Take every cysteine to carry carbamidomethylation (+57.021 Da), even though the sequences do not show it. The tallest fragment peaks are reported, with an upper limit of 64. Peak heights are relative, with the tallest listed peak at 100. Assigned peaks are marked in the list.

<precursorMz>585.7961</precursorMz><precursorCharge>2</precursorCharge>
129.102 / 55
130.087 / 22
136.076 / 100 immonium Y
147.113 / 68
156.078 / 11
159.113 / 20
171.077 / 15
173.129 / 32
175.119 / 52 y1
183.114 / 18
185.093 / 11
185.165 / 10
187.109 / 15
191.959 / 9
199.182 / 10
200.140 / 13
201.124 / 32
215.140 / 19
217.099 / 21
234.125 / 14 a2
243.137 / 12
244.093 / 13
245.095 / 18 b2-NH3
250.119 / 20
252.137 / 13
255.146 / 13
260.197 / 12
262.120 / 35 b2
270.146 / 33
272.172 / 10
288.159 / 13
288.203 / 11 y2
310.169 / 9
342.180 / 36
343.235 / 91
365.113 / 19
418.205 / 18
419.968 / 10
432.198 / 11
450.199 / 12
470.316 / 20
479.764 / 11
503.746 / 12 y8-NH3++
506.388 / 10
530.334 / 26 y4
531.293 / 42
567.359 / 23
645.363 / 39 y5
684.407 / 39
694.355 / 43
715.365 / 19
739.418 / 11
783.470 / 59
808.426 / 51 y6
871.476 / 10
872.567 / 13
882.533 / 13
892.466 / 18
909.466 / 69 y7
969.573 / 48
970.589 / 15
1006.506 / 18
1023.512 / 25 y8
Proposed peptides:
1. FNTYDELLR (confidence 99%)
Modifications: none; Matched intensity: 28%; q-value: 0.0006; Order not fixed by the main ion series: E6-L7

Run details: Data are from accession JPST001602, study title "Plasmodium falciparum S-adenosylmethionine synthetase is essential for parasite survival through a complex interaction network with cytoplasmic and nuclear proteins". Sample details: organism: Plasmodium falciparum; strain: NF54; extract: streptavidin pull-down of biotinylated proteins; method: nanoLC-MS/MS Orbitrap Exploris 480 DDA positive mode. Proteolytic enzyme: trypsin. Precursors were fragmented using HCD.